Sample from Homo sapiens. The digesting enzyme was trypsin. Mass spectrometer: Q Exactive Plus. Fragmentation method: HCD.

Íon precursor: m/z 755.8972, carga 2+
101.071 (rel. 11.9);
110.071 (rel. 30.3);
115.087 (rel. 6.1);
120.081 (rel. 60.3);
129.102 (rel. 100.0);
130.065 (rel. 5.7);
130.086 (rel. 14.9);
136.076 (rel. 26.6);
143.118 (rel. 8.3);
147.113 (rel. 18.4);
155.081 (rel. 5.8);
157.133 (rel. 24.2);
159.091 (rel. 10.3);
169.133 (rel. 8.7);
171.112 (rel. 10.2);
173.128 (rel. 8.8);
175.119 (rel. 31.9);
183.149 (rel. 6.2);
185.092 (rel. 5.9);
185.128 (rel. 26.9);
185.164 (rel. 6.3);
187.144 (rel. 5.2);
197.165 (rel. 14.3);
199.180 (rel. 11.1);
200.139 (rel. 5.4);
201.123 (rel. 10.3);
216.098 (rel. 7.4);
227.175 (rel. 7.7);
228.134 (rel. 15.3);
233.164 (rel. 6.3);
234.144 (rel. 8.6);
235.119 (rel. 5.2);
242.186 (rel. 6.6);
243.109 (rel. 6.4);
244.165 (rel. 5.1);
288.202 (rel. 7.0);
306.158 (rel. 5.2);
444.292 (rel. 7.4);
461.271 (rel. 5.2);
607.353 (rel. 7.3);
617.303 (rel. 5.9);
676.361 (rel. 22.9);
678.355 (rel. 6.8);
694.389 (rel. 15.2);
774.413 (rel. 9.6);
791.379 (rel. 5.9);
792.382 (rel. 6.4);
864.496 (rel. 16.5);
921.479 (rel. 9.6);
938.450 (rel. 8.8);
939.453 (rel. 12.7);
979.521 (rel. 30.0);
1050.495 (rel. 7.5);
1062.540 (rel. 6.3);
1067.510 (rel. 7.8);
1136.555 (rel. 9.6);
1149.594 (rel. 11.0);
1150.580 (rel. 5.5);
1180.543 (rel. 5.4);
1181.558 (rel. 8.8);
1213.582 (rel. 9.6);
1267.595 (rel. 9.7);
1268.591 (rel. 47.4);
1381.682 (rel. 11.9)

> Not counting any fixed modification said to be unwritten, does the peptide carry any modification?
Yes. Reportable: oxidation on M5 and deamidation on N6.

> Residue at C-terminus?
Arginine (R).

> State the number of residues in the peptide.
The peptide has 14 residues.

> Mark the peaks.
175.119 -> y1+, 288.202 -> y2+, 444.292 -> y4+, 607.353 -> y5+, 694.389 -> y6+, 864.496 -> y8+, 979.521 -> y9+, 1213.582 -> y11+, 185.128 -> b2+, 1067.510 -> b10+, 1149.594 -> y11-CH4SO+, 157.133 -> a2+, 136.076 -> imm. Y

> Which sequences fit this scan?
AILSM[Oxidation]N[Deamidated]GLSYGVIR
Chance of being right: 0.99

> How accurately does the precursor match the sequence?
Computed m/z 755.9003, giving -4.1 ppm error.

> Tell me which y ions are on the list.
y1, y2, y4, y5, y6, y8, y9 and y11.

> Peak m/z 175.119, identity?
Peak m/z 175.119 -> y1+: the last residue (R), charge 1+.